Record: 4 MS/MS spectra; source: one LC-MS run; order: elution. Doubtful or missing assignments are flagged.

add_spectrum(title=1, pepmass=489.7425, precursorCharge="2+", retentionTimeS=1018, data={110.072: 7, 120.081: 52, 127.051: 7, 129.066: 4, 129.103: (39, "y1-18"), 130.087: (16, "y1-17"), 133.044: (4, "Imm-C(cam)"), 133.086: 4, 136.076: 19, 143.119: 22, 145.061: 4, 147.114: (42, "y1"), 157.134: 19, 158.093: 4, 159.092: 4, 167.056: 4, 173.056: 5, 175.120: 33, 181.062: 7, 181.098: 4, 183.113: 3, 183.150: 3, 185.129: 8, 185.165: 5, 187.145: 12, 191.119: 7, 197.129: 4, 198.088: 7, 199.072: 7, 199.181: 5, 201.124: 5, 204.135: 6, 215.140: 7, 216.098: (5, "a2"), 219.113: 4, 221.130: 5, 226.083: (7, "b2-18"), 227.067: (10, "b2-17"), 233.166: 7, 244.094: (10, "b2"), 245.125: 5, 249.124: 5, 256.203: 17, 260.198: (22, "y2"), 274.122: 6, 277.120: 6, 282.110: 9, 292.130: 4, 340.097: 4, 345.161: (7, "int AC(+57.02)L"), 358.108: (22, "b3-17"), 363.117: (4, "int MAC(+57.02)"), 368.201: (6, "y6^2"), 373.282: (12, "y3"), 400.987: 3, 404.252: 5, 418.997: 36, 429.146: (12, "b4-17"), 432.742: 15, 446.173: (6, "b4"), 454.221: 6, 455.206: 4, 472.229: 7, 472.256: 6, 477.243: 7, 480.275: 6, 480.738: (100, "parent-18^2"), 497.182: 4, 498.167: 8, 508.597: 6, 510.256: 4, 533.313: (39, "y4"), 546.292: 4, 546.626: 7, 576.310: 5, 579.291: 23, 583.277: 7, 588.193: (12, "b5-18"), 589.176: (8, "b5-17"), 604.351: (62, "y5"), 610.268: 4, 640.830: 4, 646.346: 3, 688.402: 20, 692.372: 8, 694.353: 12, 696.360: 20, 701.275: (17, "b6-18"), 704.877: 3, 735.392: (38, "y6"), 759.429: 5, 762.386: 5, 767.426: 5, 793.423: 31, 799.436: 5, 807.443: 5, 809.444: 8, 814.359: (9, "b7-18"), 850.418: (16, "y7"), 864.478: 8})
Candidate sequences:
1. QDMAC(+57.02)LIK (confidence 0.50)
2. QDMAC(+57.02)LLK (confidence 0.50)

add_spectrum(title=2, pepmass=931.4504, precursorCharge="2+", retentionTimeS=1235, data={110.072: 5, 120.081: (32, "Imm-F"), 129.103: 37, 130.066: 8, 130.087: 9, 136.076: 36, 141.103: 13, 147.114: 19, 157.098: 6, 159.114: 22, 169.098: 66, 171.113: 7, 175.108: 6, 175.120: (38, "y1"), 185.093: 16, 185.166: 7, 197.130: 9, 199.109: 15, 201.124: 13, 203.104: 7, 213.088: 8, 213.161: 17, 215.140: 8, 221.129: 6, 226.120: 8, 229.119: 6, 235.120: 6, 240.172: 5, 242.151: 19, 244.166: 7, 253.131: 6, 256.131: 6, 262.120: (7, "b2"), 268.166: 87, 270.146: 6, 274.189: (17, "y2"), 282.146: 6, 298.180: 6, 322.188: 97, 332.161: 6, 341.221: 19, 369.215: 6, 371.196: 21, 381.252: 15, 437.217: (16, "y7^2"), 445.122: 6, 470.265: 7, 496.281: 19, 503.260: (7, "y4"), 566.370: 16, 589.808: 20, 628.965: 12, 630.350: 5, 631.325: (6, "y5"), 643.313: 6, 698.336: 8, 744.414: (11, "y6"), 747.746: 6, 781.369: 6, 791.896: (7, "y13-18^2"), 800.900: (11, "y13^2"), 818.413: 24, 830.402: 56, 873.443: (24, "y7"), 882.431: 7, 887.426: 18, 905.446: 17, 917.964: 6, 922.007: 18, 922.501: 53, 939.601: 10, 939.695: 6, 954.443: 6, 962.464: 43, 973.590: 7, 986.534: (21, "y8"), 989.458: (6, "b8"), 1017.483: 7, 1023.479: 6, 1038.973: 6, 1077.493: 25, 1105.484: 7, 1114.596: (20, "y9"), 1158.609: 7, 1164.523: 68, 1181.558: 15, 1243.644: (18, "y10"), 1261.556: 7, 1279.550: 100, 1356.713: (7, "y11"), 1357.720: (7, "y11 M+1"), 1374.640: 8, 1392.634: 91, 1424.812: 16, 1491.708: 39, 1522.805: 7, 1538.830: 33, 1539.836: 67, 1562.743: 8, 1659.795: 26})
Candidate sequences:
1. FNDELEQIELQNDVR (confidence 0.90)
Mods: none
Mass error: +0.5 ppm

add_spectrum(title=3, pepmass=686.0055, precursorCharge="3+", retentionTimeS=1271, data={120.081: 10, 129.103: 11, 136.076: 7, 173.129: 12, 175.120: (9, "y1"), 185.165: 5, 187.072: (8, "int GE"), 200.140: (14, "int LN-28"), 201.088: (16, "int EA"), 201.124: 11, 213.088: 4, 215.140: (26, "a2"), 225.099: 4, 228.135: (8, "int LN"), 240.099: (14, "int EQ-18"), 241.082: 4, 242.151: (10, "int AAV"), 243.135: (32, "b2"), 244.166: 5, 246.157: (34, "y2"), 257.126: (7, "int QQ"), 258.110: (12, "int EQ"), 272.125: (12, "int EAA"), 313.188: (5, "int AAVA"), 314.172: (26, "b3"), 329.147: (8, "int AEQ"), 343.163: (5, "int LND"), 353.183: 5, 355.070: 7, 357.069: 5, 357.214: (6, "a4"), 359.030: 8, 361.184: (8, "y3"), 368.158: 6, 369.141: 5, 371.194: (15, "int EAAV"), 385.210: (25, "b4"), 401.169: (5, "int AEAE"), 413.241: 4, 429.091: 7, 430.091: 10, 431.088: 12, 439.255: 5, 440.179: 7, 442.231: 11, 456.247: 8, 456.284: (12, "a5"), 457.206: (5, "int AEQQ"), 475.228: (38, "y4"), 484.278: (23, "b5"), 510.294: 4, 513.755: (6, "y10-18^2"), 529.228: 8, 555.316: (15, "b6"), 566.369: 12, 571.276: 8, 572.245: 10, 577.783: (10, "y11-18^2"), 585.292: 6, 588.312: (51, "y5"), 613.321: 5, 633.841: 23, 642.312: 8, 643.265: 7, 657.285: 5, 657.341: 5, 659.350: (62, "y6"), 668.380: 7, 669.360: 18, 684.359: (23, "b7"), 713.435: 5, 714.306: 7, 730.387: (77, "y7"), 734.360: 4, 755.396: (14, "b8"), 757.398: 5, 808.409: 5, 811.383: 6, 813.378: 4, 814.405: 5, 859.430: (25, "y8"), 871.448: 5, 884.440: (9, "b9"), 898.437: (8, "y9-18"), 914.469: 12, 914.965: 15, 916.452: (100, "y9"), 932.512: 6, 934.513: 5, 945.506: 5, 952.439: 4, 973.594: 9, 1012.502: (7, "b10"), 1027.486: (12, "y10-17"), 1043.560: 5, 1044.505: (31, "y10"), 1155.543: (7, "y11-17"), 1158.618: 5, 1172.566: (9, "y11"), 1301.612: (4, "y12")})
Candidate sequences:
1. LEAAVAEAEQQGEAALNDAR (confidence 0.99)
Mods: none
Mass error: +3.8 ppm

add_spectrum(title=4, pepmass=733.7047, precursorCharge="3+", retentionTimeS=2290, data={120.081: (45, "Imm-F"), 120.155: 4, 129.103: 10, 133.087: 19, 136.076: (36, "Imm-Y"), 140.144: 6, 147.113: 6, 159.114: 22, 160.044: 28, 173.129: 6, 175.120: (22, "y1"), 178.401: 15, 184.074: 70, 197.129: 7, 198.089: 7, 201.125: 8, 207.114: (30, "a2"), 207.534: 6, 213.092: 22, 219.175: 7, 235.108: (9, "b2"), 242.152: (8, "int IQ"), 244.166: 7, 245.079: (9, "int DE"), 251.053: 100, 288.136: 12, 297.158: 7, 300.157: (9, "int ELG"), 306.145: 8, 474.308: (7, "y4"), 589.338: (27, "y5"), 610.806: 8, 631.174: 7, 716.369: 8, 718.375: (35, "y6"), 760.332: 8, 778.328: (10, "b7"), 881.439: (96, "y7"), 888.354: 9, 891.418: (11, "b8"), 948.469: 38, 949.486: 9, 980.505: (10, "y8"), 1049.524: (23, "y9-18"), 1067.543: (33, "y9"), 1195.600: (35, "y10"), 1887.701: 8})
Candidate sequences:
1. SFDELGEIIQSVYEDLVSR (confidence 0.99)
Mods: none
Mass error: +8.2 ppm

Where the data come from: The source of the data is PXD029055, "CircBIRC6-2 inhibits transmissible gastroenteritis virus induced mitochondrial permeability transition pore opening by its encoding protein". Sample from Sus scrofa domesticus. Porcine IPEC-J2 cells overexpressing Flag-tagged BIRC6-236aa were infected with the virus. Lysates were immunoprecipitated with anti-Flag or control IgG in two replicates to identify interacting proteins, and one run analysed BIRC6-236aa peptides. The peptides result from digestion with trypsin. Setup: Orbitrap Fusion Lumos, HCD.